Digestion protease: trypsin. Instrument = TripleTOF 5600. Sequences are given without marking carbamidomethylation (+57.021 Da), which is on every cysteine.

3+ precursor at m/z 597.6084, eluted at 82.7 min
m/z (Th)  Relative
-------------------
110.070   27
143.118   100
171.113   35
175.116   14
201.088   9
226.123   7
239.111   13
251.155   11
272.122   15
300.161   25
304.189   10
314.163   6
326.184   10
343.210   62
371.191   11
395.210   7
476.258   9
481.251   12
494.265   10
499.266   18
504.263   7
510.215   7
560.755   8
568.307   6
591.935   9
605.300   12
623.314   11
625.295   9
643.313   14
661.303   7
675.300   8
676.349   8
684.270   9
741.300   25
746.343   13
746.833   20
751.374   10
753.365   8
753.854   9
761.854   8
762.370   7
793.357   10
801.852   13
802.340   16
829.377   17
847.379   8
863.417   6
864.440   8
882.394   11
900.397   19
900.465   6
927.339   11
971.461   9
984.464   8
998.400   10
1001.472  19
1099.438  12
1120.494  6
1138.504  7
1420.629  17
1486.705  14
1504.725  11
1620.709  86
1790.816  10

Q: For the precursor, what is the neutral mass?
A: It is 1789.803 Da, since (m/z − 1.00728) × 3 gives that value.

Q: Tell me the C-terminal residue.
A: Residue: arginine (R).

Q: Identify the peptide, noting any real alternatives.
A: AVEAALHTAGEGSSS(ph)PAR
Confidence: 90%
Other candidates: AVEAALHTAGEGSS(ph)SPAR (10%)

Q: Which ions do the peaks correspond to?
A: 110.070 (imm. H), 143.118 (a2), 171.113 (b2), 175.116 (y1), 201.088 (int. EA), 300.161 (b3), 326.184 (y3-NH3), 343.210 (y3), 371.191 (b4), 499.266 (y5-H3PO4), 510.215 (y4), 591.935 (precursor-NH3³⁺), 643.313 (y7-H3PO4), 675.300 (y13²⁺), 684.270 (y6), 741.300 (y7), 746.343 (y15²⁺), 761.854 (y16-H3PO4²⁺), 801.852 (y16-H2O²⁺), 802.340 (y16-NH3²⁺), 829.377 (y9-H3PO4), 864.440 (b9), 927.339 (y9), 998.400 (y10), 1001.472 (y11-H3PO4), 1099.438 (y11), 1138.504 (y12-H3PO4), 1420.629 (y14), 1620.709 (y16), 1790.816 (precursor)

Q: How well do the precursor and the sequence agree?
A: Computed m/z 597.6071, giving +2.1 ppm error.

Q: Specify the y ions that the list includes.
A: y1, y3, y4, y6, y7, y9, y10, y11, y13, y14, y15 and y16.

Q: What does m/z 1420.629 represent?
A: m/z 1420.629 is due to y14, that is, the last 14 residues (ALHTAGEGSSSPAR), charge 1+.